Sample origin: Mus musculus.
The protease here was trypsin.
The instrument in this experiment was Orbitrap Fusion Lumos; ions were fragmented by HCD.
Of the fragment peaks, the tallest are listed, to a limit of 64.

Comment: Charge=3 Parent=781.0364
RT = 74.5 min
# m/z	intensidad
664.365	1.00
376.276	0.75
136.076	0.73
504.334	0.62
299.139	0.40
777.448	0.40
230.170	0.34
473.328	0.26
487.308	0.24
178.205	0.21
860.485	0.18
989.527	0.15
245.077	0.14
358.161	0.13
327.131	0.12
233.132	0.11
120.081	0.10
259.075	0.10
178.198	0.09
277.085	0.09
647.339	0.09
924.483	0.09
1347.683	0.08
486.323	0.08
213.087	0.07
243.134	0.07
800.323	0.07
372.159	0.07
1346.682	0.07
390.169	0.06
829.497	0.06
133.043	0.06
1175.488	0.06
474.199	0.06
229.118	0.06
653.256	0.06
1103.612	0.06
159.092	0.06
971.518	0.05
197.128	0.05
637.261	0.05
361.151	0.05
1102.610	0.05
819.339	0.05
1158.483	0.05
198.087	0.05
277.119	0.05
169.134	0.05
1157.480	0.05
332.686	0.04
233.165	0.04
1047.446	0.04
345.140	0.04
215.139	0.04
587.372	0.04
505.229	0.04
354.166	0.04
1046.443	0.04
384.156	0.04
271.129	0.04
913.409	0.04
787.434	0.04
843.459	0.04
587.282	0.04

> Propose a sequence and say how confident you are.
YYGGTEFIDELEM[+15.9949]LC[+57.0215]QK[+229.1629] 99%

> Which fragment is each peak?
664.365 y3
376.276 y1
136.076 imm(Y)
504.334 y2
299.139 a2
777.448 y4
230.170 intact tag
487.308 y2-NH3
860.485 y5-CH4SO
989.527 y6-CH4SO
245.077 internal DE
358.161 internal IDE
327.131 b2
120.081 imm(F)
259.075 internal EM[+15.9949]-H2O
277.085 internal EM[+15.9949]
647.339 y3-NH3
924.483 y5
1347.683 y9-CH4SO iso1
486.323 y2-H2O
243.134 internal EL
800.323 b7-H2O
372.159 internal LEM[+15.9949]-H2O
1346.682 y9-CH4SO
390.169 internal LEM[+15.9949]
133.043 imm(C(cam))
1175.488 b10
229.118 internal ID
653.256 b6-H2O
1103.612 y7-CH4SO iso1
1102.610 y7-CH4SO
1158.483 b10-H2O iso1
277.119 internal EF
1157.480 b10-H2O
332.686 y3^2+
1047.446 b9 iso1
345.140 internal GGTE
215.139 internal EL-CO
505.229 internal EFID
1046.443 b9
384.156 b3
913.409 b8-H2O

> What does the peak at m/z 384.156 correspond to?
Ion: b3. m/z: 384.156. Corresponds to the first 3 residues (YYG), charge 1+.

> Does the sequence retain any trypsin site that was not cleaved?
Missed cleavages: none.